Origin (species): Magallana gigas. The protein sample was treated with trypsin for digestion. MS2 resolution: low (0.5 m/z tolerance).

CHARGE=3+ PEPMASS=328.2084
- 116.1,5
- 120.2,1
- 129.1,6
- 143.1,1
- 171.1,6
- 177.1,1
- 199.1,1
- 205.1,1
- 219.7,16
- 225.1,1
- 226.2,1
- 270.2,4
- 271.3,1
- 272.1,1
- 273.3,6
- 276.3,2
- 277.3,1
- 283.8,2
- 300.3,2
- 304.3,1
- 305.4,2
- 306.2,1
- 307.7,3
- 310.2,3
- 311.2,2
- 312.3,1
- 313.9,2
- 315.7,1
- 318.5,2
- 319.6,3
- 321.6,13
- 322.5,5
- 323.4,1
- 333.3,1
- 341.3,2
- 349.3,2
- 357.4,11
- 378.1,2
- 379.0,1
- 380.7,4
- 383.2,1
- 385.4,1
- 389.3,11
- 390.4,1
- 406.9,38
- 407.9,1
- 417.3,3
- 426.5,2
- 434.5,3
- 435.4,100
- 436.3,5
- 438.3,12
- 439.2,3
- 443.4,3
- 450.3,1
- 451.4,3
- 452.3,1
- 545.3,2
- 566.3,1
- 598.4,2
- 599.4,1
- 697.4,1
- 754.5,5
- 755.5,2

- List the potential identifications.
  LGVFKPPKP
Match confidence: secure, 99%
Could also be: none

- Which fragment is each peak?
  116.1 y1 | 171.1 b2 | 219.7 y4(2+) | 270.2 b3 | 273.3 b5(2+) | 321.6 b6(2+) | 341.3 y3 | 357.4 y6(2+) | 406.9 y7(2+) | 417.3 b4 | 434.5 b8(2+) | 435.4 y8(2+) | 438.3 y4 | 439.2 y4+i

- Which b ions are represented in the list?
  b2, b3, b4, b5, b6 and b8.

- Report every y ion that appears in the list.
  y1, y3, y4, y6, y7 and y8.

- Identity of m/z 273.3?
  m/z 273.3 corresponds to b5(2+), i.e. the first 5 residues (LGVFK), charge 2+.